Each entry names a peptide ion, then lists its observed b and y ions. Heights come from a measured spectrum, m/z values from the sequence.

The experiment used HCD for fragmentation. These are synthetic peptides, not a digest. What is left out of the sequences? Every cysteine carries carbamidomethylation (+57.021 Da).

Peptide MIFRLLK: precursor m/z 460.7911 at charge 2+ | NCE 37
147.11 = 200 [y1]
245.13 = 100 [b2]
260.20 = 70 [y2]
274.65 = 50 [b4++]
338.73 = 10 [y5++]
373.28 = 40 [y3]
395.27 = 40 [y6++]
529.38 = 90 [y4]
548.30 = 170 [b4]
676.45 = 999 [y5]
774.47 = 50 [b6]
789.53 = 440 [y6]

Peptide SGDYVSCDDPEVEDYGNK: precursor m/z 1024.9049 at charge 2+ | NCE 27
145.06 = 20 [b2]
147.11 = 30 [y1]
260.09 = 280 [b3]
261.16 = 40 [y2]
318.18 = 180 [y3]
423.15 = 480 [b4]
481.24 = 190 [y4]
522.22 = 370 [b5]
596.27 = 200 [y5]
609.25 = 100 [b6]
720.78 = 20 [y12++]
725.31 = 300 [y6]
764.30 = 60 [y13++]
769.28 = 40 [b7]
813.83 = 30 [y14++]
824.38 = 120 [y7]
884.31 = 60 [b8]
895.36 = 30 [y15++]
953.42 = 30 [y8]
999.34 = 140 [b9]
1050.47 = 669 [y9]
1165.50 = 180 [y10]
1225.43 = 40 [b11]
1280.53 = 200 [y11]
1324.50 = 50 [b12]
1440.56 = 240 [y12]
1453.54 = 30 [b13]
1527.59 = 999 [y13]
1568.57 = 20 [b14]
1626.66 = 150 [y14]
1731.63 = 20 [b15]

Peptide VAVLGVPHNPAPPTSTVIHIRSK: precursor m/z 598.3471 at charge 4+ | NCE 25
171.11 = 422 [b2]
270.18 = 380 [b3]
383.27 = 84 [b4]
440.29 = 56 [b5]
445.93 = 84 [y12+++]
503.33 = 14 [y4]
528.30 = 28 [b11++]
539.36 = 28 [b6]
585.66 = 42 [y16+++]
618.01 = 591 [y17+++]
619.86 = 42 [y11++]
640.39 = 42 [y5]
651.03 = 70 [y18+++]
668.39 = 605 [y12++]
670.04 = 999 [y19+++]
675.88 = 42 [b14++]
707.74 = 900 [y20+++]
740.76 = 915 [y21+++]
752.44 = 295 [y14++]
764.44 = 324 [y22+++]
809.46 = 98 [y15++]
877.99 = 14 [y16++]
887.51 = 14 [b9]
926.51 = 141 [y17++]
1004.56 = 14 [y19++]

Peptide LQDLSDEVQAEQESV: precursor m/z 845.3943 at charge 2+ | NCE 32
118.09 = 340 [y1]
205.12 = 779 [y2]
242.15 = 509 [b2]
334.16 = 90 [y3]
357.18 = 999 [b3]
462.22 = 170 [y4]
470.26 = 180 [b4]
672.32 = 200 [b6]
790.36 = 120 [y7]
801.36 = 400 [b7]
900.43 = 270 [b8]
1028.49 = 120 [b9]
1099.53 = 140 [b10]
1228.57 = 70 [b11]

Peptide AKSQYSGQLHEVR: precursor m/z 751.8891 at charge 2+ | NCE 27
175.12 = 70 [y1]
200.14 = 210 [b2]
274.19 = 280 [y2]
403.23 = 180 [y3]
415.23 = 60 [b4]
540.29 = 280 [y4]
544.78 = 50 [y9++]
578.29 = 60 [b5]
652.32 = 999 [y11++]
653.37 = 90 [y5]
716.37 = 150 [y12++]
838.45 = 270 [y7]
925.48 = 539 [y8]
1088.55 = 410 [y9]
1100.55 = 70 [b10]
1216.61 = 170 [y10]
1229.59 = 160 [b11]
1303.64 = 420 [y11]
1328.66 = 70 [b12]

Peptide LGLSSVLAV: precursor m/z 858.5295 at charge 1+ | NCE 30
171.11 = 150 [b2]
189.12 = 123 [y2]
284.20 = 383 [b3]
302.21 = 137 [y3]
371.23 = 588 [b4]
458.26 = 465 [b5]
557.33 = 999 [b6]
670.41 = 246 [b7]
741.45 = 137 [b8]

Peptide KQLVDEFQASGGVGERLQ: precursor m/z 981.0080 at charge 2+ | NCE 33
147.08 = 361 [y1]
257.16 = 617 [b2]
260.16 = 234 [y2]
370.24 = 659 [b3]
416.26 = 510 [y3]
469.31 = 340 [b4]
545.30 = 85 [y4]
584.34 = 170 [b5]
602.33 = 468 [y5]
701.39 = 128 [y6]
713.38 = 106 [b6]
758.42 = 213 [y7]
815.44 = 574 [y8]
860.45 = 85 [b7]
902.47 = 914 [y9]
973.51 = 999 [y10]

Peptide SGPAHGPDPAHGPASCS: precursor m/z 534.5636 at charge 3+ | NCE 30
106.05 = 569 [y1]
145.06 = 120 [b2]
242.11 = 60 [b3]
266.08 = 390 [y2]
313.15 = 90 [b4]
353.11 = 40 [y3]
360.16 = 80 [b8++]
442.19 = 20 [y9++]
444.20 = 30 [b10++]
450.21 = 360 [b5]
507.23 = 140 [b6]
512.73 = 220 [b11++]
541.24 = 360 [b12++]
589.77 = 130 [b13++]
625.29 = 999 [b14++]
645.27 = 20 [y13++]
668.81 = 969 [b15++]
719.31 = 609 [b8]
729.31 = 50 [y15++]
748.82 = 300 [b16++]
757.83 = 40 [y16++]
883.37 = 50 [y9]
887.40 = 210 [b10]
1024.46 = 200 [b11]
1081.48 = 90 [b12]

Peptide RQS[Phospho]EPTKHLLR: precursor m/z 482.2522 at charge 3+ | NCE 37
175.12 = 340 [y1]
269.68 = 559 [y4++]
285.17 = 170 [b2]
288.20 = 190 [y2]
333.72 = 50 [y5++]
401.29 = 579 [y3]
432.77 = 130 [y7++]
538.35 = 999 [y4]
581.21 = 20 [b4]
666.44 = 290 [y5]
767.49 = 150 [y6]
864.54 = 40 [y7]

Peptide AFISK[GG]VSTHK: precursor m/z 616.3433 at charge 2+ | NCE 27
147.11 = 90 [y1]
219.11 = 480 [b2]
284.17 = 80 [y2]
332.20 = 120 [b3]
385.22 = 70 [y3]
407.23 = 50 [y6++]
419.23 = 50 [b4]
450.75 = 240 [y7++]
472.25 = 270 [y4]
507.29 = 749 [y8++]
571.32 = 280 [y5]
580.82 = 200 [y9++]
661.37 = 60 [b5]
760.44 = 110 [b6]
813.46 = 220 [y6]
847.47 = 30 [b7]
900.49 = 999 [y7]
948.51 = 30 [b8]
1013.57 = 480 [y8]
1085.57 = 80 [b9]